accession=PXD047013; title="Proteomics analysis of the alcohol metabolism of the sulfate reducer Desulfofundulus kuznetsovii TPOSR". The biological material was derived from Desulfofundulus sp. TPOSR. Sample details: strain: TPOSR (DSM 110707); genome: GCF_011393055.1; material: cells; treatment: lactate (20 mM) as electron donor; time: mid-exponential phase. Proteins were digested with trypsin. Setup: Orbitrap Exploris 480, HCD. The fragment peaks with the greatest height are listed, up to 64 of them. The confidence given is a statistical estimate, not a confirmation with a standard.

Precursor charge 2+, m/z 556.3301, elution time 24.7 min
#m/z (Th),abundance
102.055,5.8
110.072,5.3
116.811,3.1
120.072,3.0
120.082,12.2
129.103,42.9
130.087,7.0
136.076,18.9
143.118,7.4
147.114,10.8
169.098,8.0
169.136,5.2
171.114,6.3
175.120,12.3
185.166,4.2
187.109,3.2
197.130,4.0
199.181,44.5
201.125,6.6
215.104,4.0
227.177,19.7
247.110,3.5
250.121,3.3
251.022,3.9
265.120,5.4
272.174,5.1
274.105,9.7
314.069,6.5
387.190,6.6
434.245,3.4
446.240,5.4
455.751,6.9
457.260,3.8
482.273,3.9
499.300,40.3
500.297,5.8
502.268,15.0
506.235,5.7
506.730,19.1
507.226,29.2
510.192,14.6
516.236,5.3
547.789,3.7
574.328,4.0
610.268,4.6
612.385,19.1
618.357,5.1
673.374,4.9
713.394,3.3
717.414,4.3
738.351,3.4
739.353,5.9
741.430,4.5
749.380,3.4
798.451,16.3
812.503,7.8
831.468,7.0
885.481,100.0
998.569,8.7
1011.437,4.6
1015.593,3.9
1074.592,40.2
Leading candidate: LLSGELPVAGR
Confidence: 0.99
Monoisotopic mass: 1110.6397 Da; Share of listed intensity explained: 43%; Cleavages seen: 7 of 10; Source protein: Heme chaperone HemW (SAMN02745219_00087, A0A1M6ABB9); Measured neutral mass: 1110.646 Da; Stretches of unproven order: P7-G10
Peak assignments: y1 at 175.120, y5 at 499.300, y6 at 612.385, y7 at 741.430, y8 at 798.451, y9 at 885.481, y10 at 998.569, b2 at 227.177, y5-NH3 at 482.273, y9-H2O++ at 434.245, a2 at 199.181, internal SGE at 274.105, internal LSGE at 387.190, imm E at 102.055